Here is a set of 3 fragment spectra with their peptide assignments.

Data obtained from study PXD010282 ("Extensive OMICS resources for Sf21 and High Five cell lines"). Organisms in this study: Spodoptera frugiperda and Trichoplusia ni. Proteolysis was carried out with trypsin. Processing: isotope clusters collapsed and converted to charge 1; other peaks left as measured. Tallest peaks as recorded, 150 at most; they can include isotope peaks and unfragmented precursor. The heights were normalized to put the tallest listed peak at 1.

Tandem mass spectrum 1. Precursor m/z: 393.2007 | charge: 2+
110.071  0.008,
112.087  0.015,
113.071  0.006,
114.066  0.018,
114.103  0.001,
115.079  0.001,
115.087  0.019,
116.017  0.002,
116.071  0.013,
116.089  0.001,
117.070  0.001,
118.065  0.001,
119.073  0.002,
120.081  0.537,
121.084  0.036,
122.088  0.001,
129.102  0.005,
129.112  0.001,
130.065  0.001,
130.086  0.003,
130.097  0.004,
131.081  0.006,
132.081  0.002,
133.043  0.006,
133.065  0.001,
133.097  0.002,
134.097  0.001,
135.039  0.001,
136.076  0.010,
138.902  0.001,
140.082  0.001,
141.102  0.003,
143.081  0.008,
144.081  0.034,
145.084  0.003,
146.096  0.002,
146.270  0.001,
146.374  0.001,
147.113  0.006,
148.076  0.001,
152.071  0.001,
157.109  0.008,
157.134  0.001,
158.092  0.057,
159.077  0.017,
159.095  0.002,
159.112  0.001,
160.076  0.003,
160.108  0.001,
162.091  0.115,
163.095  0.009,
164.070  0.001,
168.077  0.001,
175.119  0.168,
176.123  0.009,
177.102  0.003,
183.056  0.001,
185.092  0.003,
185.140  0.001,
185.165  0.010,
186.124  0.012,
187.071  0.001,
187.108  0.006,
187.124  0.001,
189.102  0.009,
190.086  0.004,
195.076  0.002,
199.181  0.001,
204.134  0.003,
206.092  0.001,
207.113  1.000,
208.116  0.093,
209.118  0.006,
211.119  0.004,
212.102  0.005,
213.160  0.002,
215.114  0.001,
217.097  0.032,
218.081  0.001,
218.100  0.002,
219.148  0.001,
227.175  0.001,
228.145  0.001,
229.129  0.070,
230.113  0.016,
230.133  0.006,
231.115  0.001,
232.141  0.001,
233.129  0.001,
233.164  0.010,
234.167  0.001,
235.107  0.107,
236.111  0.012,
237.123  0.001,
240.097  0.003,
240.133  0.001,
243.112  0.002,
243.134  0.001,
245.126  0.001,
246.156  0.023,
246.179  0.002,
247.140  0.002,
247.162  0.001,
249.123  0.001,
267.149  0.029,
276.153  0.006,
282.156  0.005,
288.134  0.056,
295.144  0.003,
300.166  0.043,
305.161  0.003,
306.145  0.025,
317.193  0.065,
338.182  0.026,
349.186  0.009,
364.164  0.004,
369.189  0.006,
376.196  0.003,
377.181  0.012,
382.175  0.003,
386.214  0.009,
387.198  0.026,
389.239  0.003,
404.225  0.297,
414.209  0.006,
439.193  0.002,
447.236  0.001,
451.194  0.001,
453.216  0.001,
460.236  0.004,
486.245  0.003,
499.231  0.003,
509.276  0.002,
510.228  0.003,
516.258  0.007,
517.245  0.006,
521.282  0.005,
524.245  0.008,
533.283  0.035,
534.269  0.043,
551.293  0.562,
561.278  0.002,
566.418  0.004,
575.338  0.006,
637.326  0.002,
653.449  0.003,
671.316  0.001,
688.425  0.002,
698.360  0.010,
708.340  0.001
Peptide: SFFSAAR, probability 98%
Chemical formula: C36H52N10O10 | Bonds covered: 6 of 6
Matched peaks: Imm-R-NH3 at 112.087, int AA-CO at 115.087, int AA-CO 13C at 116.089, Imm-F at 120.081, Imm-F 13C at 121.084, Imm-F 13C2 at 122.088, Imm-R at 129.112, int SA-CO at 131.081, int AA at 143.081, y1-H2O at 157.109, y1-NH3 at 158.092, int SA at 159.077, y1-NH3 13C at 159.095, y1 at 175.119, y1 13C at 176.123, a2 at 207.113, a2 13C at 208.116, a2 13C2 at 209.118, int SAA-H2O at 212.102, b2-H2O at 217.097, b2-H2O 13C at 218.100, y2-H2O at 228.145, y2-NH3 at 229.129, int SAA at 230.113, y2-NH3 13C at 230.133, int SAA 13C at 231.115, b2 at 235.107, b2 13C at 236.111, y2 at 246.156, y2 13C at 247.162, int FF-CO at 267.149, y5^2 at 276.153, int FSA-H2O at 288.134, int FF at 295.144, y3-NH3 at 300.166, int FSA at 306.145, y3 at 317.193, b3-H2O at 364.164, int FSAA at 377.181, b3 at 382.175, y4-H2O at 386.214, y4-NH3 at 387.198, y4 at 404.225, b4-H2O at 451.194, int FFSA at 453.216, y5-H2O at 533.283, y5-NH3 at 534.269, y5 at 551.293, y6 at 698.360

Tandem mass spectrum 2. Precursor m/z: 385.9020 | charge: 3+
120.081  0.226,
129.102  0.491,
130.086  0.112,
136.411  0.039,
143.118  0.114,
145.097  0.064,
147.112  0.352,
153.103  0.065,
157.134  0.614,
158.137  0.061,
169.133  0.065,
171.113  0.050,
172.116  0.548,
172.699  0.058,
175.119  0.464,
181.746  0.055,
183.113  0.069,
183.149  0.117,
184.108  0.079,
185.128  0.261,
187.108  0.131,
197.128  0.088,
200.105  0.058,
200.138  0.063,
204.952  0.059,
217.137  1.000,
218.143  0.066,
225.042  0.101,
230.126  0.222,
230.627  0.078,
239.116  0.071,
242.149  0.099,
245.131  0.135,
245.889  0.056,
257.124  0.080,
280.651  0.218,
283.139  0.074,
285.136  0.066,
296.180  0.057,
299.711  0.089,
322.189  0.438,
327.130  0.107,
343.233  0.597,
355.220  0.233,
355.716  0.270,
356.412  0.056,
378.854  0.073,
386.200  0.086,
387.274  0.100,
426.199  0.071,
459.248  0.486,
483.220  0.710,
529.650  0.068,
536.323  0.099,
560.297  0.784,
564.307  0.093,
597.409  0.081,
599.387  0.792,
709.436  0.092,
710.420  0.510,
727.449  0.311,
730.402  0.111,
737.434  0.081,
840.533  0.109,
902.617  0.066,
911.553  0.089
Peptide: MIALQGAKPVK, probability 98%
Chemical formula: C52H94N14O13S | Bonds covered: 6 of 10
Matched peaks: y1-H2O at 129.102, y1-NH3 at 130.086, y1 at 147.112, a2 at 217.137, a2 13C at 218.143, b2 at 245.131, int QGA at 257.124, y3 at 343.233, y7-NH3^2 at 355.716, y6 at 599.387, y7-NH3 at 710.420, y7 at 727.449, y8 at 840.533, y9 at 911.553

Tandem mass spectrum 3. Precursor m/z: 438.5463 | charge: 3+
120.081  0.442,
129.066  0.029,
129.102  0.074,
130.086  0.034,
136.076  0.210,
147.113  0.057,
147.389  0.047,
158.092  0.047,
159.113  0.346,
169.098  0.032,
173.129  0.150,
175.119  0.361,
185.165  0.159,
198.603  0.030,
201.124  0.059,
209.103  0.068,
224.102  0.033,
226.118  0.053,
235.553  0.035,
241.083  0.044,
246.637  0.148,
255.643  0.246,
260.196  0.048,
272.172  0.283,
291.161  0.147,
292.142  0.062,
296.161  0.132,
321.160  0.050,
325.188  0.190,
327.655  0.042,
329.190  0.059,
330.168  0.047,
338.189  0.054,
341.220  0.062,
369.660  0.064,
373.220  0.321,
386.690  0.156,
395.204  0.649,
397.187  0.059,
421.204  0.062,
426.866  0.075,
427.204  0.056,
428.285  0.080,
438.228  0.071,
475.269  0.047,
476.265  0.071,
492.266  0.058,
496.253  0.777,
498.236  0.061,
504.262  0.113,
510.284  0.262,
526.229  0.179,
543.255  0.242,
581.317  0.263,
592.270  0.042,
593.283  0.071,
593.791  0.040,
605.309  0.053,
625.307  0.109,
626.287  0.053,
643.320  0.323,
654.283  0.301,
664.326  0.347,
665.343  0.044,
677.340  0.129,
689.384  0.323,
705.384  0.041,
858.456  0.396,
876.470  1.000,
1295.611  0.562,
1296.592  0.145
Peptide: QEREQFTGYR, probability 98%
Chemical formula: C56H84N18O19 | Bonds covered: 6 of 9 | Species: Trichoplusia ni
Matched peaks: Imm-F at 120.081, Imm-Y at 136.076, y1-NH3 at 158.092, y1 at 175.119, b3-H2O^2 at 198.603, b2-NH3 at 241.083, y3 at 395.204, b3-NH3 at 397.187, y4 at 496.253, b4-NH3 at 526.229, b4 at 543.255, y9^2 at 593.283, y5-H2O at 625.307, y5 at 643.320, b5-NH3 at 654.283